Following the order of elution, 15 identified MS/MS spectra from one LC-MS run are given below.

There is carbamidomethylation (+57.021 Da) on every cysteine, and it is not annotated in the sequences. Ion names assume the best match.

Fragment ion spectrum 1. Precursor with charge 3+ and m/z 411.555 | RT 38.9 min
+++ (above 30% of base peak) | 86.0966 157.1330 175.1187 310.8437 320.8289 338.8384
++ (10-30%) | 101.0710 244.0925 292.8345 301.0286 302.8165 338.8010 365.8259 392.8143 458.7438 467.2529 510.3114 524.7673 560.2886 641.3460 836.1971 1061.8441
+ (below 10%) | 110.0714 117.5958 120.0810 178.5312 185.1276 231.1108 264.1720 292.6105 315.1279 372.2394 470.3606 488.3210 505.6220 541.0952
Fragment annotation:
175.12	y1
264.17	y4++
467.25	y7++
524.77	y8++
560.29	y9++
185.13	b2
510.31	y4-NH3
641.35	y5-NH3
458.74	y7-NH3++
157.13	a2
244.09	internal-DQ
315.13	internal-ADQ
86.10	imm(L/I)
101.07	imm(Q)
120.08	imm(F)
Leading candidate: LADQFMPVRR
Est. probability: 0.99
Modified residues: none
Molecular formula: C54H89N17O14S
Monoisotopic mass: 1231.6496 Da
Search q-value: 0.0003
From protein: Uncharacterized protein (NITMOv2_0666, A0A0K2G911)
Taxon: Nitrospira moscoviensis

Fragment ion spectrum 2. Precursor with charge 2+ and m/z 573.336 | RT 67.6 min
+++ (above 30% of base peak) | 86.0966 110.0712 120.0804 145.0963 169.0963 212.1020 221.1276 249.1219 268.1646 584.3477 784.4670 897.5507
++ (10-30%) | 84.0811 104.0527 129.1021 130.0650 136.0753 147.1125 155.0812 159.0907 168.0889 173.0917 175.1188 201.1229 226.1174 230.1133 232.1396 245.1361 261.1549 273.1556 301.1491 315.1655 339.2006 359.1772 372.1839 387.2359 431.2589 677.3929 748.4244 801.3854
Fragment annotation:
175.12	y1
584.35	y6
784.47	y8
897.55	y9
249.12	b2
221.13	a2
226.12	internal-PAG
339.20	internal-LPAG
86.10	imm(L/I)
120.08	imm(F)
Leading candidate: TFISLPAGIAR
Est. probability: 0.90
Modified residues: none
Molecular formula: C53H88N14O14
Monoisotopic mass: 1144.6604 Da
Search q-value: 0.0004
From protein: VTT domain-containing protein (NITMOv2_4460, A0A0K2GIY3)
Taxon: Nitrospira moscoviensis

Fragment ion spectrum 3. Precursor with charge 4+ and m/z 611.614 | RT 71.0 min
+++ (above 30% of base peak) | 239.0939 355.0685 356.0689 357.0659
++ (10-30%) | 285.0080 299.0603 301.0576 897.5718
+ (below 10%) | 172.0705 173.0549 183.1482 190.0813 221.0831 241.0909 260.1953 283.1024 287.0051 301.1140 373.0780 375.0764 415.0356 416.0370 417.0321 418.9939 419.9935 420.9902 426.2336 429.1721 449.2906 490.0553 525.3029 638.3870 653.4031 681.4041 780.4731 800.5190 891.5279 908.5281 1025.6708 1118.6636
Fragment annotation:
260.20	y2
800.52	y8
897.57	y9
449.29	y9++
1025.67	y10
173.05	b2
301.11	b3
429.17	b4
283.10	b3-H2O
Leading candidate: DGQQVLRPLSNPIKPTGGLVILK
Est. probability: 0.90
Modified residues: none
Molecular formula: C110H191N31O31
Monoisotopic mass: 2442.4322 Da
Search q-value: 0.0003
From protein: Dihydroxy-acid dehydratase (ilvD, A0A0K2GGT9)
Taxon: Nitrospira moscoviensis

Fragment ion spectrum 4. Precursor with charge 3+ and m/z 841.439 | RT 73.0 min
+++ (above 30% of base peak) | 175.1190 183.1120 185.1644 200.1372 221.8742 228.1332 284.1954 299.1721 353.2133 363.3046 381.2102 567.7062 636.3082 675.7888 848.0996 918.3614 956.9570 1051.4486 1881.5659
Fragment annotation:
175.12	y1
636.31	y5
1051.45	y8
956.96	y16++
228.13	b2
299.17	b3
381.21	b4-NH3
200.14	a2
284.20	internal-AVL
Leading candidate: QVAVLVPTTLLAHQHYDNFAER
Est. probability: 0.90
Modified residues: none
Molecular formula: C114H176N32O33
Monoisotopic mass: 2521.3078 Da
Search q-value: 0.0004
From protein: Transcription-repair-coupling factor (mfd, A0A0K2GJ73)
Taxon: Nitrospira moscoviensis

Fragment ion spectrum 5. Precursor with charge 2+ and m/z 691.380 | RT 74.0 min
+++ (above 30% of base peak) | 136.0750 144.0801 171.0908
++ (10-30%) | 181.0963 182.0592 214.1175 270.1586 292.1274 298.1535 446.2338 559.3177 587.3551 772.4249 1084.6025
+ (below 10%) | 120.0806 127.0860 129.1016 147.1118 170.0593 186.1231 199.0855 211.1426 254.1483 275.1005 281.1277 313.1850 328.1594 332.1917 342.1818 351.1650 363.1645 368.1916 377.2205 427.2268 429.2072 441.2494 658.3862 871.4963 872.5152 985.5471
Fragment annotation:
147.11	y1
377.22	y3
587.36	y5
872.52	y8
292.13	b2
363.16	b3
129.10	y1-H2O
275.10	b2-NH3
342.18	internal-PIM
441.25	internal-VPIM
446.23	internal-QAFV
120.08	imm(F)
136.08	imm(Y)
Leading candidate: YQAFVSVPIMVK
Est. probability: 0.99
Modified residues: none
Molecular formula: C66H104N14O16S
Monoisotopic mass: 1380.7475 Da
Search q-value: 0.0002
From protein: ANTAR domain-containing protein (NITMOv2_1249, A0A0K2GAP7)
Taxon: Nitrospira moscoviensis

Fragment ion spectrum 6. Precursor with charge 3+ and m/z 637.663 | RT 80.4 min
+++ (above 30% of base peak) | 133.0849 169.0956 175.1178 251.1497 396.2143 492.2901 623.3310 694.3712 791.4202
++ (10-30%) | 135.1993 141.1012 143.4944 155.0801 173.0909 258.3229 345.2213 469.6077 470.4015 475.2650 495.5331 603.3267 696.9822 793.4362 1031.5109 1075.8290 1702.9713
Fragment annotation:
175.12	y1
345.22	y3
492.29	y4
623.33	y5
694.37	y6
791.42	y7
396.21	y7++
475.27	y4-NH3
603.33	b6-H2O
1031.51	b10-H2O
173.09	a2
141.10	internal-AP-CO
169.10	internal-AP
251.15	internal-LH
Leading candidate: EAVALHLEGEAPAMFGLR
Est. probability: 0.90
Modified residues: none
Molecular formula: C85H135N23O25S
Monoisotopic mass: 1909.9720 Da
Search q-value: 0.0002
From protein: HicB-like antitoxin of toxin-antitoxin system domain-containing protein (NITMOv2_4787, A0A0K2GJM5)
Taxon: Nitrospira moscoviensis

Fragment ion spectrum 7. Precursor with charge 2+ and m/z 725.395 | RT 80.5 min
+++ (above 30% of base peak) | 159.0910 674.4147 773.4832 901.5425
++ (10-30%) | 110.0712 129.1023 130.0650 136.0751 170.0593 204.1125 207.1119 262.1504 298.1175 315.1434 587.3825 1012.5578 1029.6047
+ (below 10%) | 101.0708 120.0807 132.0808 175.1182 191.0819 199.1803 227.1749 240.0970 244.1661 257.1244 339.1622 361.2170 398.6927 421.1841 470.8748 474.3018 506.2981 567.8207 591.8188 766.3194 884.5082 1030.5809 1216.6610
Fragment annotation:
175.12	y1
262.15	y2
361.22	y3
474.30	y4
587.38	y5
674.41	y6
773.48	y7
901.54	y8
1029.60	y9
421.18	b3
884.51	y8-NH3
506.30	y9-H2O++
207.11	a2
199.18	internal-LL-CO
227.17	internal-LL
257.12	internal-QQ
315.14	internal-WQ
101.07	imm(Q)
136.08	imm(Y)
159.09	imm(W)
Leading candidate: AYWQQVSLLVSR
Est. probability: 0.99
Modified residues: none
Molecular formula: C67H104N18O18
Monoisotopic mass: 1448.7776 Da
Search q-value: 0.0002
From protein: TonB C-terminal domain-containing protein (NITMOv2_4545, A0A0K2GJ92)
Taxon: Nitrospira moscoviensis

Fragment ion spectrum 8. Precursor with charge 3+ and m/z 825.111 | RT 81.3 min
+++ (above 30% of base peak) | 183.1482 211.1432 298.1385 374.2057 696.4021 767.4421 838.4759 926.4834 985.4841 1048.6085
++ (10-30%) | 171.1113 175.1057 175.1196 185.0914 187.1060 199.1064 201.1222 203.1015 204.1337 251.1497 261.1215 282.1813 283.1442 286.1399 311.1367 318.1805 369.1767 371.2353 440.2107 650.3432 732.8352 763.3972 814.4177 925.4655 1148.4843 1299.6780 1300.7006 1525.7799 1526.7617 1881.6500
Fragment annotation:
175.12	y1
371.24	y3
696.40	y6
767.44	y7
838.48	y8
1048.61	y10
318.18	b3
985.48	b10
282.18	internal-APL
298.14	internal-EPA
369.18	internal-APAE
440.21	internal-PAEAA
Leading candidate: FLGVAAEEPAPAEAAPLAAPVEPVR selected as M+1
Est. probability: 0.85
Modified residues: none
Molecular formula: C113H178N28O34
Monoisotopic mass: 2471.3060 Da

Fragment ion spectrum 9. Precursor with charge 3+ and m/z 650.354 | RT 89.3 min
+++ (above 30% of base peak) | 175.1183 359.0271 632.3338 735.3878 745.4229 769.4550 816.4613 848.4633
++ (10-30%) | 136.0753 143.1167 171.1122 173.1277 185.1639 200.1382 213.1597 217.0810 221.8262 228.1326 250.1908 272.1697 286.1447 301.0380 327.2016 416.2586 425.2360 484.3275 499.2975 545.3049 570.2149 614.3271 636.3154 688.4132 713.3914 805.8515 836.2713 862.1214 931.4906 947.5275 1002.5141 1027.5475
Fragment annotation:
175.12	y1
416.26	y3
545.30	y4
632.33	y5
745.42	y6
816.46	y7
931.49	y8
1002.51	y9
636.32	b5
735.39	b6
848.46	b7
947.53	b8
614.33	y5-H2O
143.12	internal-VA-CO
171.11	internal-VA
185.16	internal-VL-CO
213.16	internal-VL
217.08	internal-SE
Leading candidate: KFMQTVLVADALSELQR
Est. probability: 0.99
Modified residues: none
Molecular formula: C86H145N23O26S
Monoisotopic mass: 1948.0452 Da
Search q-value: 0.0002
From protein: Type 2 DNA topoisomerase 6 subunit A (top6A, A0A0K2GCU4)
Taxon: Nitrospira moscoviensis

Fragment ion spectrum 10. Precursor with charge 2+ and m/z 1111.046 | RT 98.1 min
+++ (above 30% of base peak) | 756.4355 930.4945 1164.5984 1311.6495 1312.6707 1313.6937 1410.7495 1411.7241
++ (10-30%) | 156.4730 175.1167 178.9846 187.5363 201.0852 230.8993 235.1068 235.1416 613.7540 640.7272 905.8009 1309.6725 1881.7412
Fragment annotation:
175.12	y1
756.44	y7
930.49	y9
1164.60	y11
1311.65	y12
1410.75	y13
201.09	b2
235.11	internal-AY
Leading candidate: EAYVNSFVFSFSSPSAIVNR
Est. probability: 0.90
Modified residues: none
Molecular formula: C102H149N25O31
Monoisotopic mass: 2220.0851 Da
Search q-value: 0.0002
From protein: Putative Peptidase M16 (NITMOv2_4602, A0A0K2GJE6)
Taxon: Nitrospira moscoviensis

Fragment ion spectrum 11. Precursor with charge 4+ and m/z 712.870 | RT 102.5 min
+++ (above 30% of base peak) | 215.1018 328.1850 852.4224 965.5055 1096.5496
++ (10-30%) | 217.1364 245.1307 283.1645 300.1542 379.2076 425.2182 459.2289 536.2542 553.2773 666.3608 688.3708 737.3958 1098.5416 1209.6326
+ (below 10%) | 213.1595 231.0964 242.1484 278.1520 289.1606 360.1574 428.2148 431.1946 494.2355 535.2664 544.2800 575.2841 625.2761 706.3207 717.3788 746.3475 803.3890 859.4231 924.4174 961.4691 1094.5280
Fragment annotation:
379.21	y3
494.24	y4
625.28	y5
924.42	y8
1094.53	y10
746.35	b8
859.42	b9
706.32	y6-H2O
Leading candidate: AKGM[+15.9949]GADVIVTEIDPLKGLEAVMDGFR
Est. probability: 0.90
Modified residues: oxidation on M4
Molecular formula: C124H206N32O40S2
Monoisotopic mass: 2847.4511 Da
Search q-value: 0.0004
From protein: Adenosylhomocysteinase (ahcY, A0A0K2G8F8)
Taxon: Nitrospira moscoviensis

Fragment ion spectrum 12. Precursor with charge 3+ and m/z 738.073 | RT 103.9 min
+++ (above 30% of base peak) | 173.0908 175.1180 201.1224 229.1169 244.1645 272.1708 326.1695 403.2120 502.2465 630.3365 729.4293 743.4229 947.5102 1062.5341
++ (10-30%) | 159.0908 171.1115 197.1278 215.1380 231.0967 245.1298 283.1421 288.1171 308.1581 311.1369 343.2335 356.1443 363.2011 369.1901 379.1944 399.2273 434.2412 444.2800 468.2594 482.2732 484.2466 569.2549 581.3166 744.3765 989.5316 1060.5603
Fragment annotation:
244.16	y2
343.23	y3
444.28	y4
729.43	y6
171.11	b2
989.53	b10
1060.56	b11
363.20	internal-PPPA
434.24	internal-PPPAA
159.09	imm(W)
Leading candidate: LGLEVDPPPAAFYIWVTVPK
Est. probability: 0.90
Modified residues: none
Molecular formula: C109H162N22O27
Monoisotopic mass: 2211.1980 Da
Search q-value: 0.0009
From protein: Aminotransferase (dapL, A0A0K2G7A0)
Taxon: Nitrospira moscoviensis

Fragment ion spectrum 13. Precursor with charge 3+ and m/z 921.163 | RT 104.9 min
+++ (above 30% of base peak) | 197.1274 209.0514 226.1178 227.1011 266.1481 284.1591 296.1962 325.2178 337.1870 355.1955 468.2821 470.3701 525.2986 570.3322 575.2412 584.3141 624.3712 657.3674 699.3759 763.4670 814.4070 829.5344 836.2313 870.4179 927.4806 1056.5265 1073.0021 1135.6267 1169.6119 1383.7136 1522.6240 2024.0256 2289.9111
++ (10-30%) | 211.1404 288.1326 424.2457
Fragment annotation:
570.33	y5
699.38	y6
814.41	y7
927.48	y8
1056.53	y9
1169.61	y10
1383.71	y12
624.37	b7
226.12	y2-H2O
227.10	y2-NH3
2024.03	y18-NH3
266.15	internal-PVS-H2O
284.16	internal-PVS
296.20	internal-VPV
355.20	internal-PVSA
468.28	internal-PVSAL
Leading candidate: GVPVSALPVVTTWADVIELDEGRLQP
Est. probability: 0.90
Modified residues: none
Molecular formula: C125H201N31O39
Monoisotopic mass: 2760.4698 Da
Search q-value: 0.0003
From protein: DUF5069 domain-containing protein (NITMOv2_3723, A0A0K2GGM7)
Taxon: Nitrospira moscoviensis

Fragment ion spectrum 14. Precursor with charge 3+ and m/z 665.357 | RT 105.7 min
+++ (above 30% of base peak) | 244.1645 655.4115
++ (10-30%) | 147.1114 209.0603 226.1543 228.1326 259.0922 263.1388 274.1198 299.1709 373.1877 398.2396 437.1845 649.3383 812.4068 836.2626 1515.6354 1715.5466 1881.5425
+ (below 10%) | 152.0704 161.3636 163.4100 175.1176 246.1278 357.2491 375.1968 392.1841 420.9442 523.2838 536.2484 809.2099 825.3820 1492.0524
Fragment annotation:
147.11	y1
244.16	y2
357.25	y3
655.41	y6
437.18	b3
649.34	b5
812.41	b6
226.15	y2-H2O
228.13	internal-LN
246.13	internal-LC-CO
259.09	internal-EE
263.14	internal-VY
274.12	internal-LC
299.17	internal-LNA
373.19	internal-CLV
392.18	internal-YVE
398.24	internal-AVLN
Leading candidate: YLCLVYVEEAVLNAIPK
Est. probability: 0.90
Modified residues: only the fixed ones
Molecular formula: C93H148N20O26S
Monoisotopic mass: 1993.0594 Da
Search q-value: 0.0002
From protein: YCII-related domain-containing protein (NITMOv2_0457, A0A0K2G7F8)
Taxon: Nitrospira moscoviensis

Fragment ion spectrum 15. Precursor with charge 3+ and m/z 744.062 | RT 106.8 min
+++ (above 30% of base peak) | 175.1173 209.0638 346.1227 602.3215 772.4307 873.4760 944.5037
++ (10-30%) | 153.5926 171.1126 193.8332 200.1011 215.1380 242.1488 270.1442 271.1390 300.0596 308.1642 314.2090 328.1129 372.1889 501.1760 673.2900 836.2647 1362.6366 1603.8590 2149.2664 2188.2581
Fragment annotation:
175.12	y1
602.32	y5
772.43	y7
873.48	y8
944.50	y9
346.12	b3
328.11	b3-H2O
673.29	b6-H2O
171.11	internal-VA
200.10	internal-AQ
215.14	internal-LT
242.15	internal-QL
271.14	internal-AAQ
Leading candidate: EDTMLTIVAAQLATGIEQLGR
Est. probability: 0.90
Modified residues: none
Molecular formula: C95H164N26O33S
Monoisotopic mass: 2229.1675 Da
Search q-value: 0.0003
From protein: Putative phytochrome sensor protein (NITMOv2_0464, A0A0K2G7K2)
Taxon: Nitrospira moscoviensis

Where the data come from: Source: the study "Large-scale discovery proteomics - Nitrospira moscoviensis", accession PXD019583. The origin of the sample is Nitrospira moscoviensis. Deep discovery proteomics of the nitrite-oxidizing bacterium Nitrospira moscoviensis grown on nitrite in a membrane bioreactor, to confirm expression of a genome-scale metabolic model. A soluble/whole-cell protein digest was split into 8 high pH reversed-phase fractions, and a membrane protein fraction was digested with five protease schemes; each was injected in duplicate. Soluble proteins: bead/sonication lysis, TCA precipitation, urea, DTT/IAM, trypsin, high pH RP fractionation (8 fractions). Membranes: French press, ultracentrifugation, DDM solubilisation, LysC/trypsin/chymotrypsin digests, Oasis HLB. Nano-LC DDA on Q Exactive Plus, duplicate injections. Experimental condition: run type: fraction series; strain: M-1; genome: NZ_CP011801.1; material: cells; medium: NOB mineral salts medium with nitrite; setting: membrane bioreactor, steady state; extract: soluble protein fraction, high pH reversed-phase fractionated; fraction: high pH fraction 7. The protease used was trypsin.